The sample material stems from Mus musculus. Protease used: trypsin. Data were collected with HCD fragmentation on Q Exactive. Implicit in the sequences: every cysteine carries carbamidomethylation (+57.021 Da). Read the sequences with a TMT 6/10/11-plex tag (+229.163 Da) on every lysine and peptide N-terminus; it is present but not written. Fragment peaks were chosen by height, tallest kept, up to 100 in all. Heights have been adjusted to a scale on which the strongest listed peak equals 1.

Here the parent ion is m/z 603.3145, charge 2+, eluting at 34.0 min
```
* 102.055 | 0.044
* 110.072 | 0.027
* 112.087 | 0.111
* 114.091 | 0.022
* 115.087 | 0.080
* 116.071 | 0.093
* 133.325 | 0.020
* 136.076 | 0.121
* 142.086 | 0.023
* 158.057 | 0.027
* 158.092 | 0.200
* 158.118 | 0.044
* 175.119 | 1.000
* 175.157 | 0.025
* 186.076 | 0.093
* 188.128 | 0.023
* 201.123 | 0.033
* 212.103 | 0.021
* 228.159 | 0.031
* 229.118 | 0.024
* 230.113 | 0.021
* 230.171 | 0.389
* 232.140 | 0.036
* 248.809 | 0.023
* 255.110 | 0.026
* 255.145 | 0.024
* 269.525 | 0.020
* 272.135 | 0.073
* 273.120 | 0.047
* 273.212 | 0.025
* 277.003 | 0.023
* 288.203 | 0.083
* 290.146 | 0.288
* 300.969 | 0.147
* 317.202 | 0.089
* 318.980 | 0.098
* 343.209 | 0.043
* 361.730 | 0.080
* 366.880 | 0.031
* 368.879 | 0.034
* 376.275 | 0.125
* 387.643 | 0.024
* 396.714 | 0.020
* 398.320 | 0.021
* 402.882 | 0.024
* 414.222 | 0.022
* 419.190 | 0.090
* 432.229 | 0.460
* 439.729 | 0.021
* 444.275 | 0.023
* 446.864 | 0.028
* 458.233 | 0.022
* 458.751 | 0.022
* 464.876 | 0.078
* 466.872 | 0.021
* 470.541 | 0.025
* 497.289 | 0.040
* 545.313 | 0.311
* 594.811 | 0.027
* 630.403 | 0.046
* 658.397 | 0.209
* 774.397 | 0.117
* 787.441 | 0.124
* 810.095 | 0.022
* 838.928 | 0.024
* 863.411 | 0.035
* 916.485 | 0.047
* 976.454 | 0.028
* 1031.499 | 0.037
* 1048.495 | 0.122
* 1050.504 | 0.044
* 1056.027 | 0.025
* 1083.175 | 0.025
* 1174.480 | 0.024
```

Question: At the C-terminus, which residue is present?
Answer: R = arginine.

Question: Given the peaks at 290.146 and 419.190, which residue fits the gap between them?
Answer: Observed 129.044, residue mass 129.043, matched to glutamate (E).

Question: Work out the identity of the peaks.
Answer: 102.055: imm. E | 112.087: imm. R-17 | 158.092: y1-17 | 175.119: y1 | 201.123: int(DL-28) | 229.118: int(DL) | 230.171: cleaved tag | 272.135: y2-18 | 273.120: y2-17 | 290.146: y2 | 317.202: b1 | 414.222: b2-18 | 419.190: y3 | 432.229: b2 | 545.313: b3 | 630.403: a4 | 658.397: b4 | 774.397: y6 | 787.441: b5 | 916.485: b6

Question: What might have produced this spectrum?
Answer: {"SDLLEEDR": 0.99}

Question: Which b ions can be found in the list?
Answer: b1, b2, b3, b4, b5 and b6.

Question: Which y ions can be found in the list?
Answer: y1, y2, y3 and y6.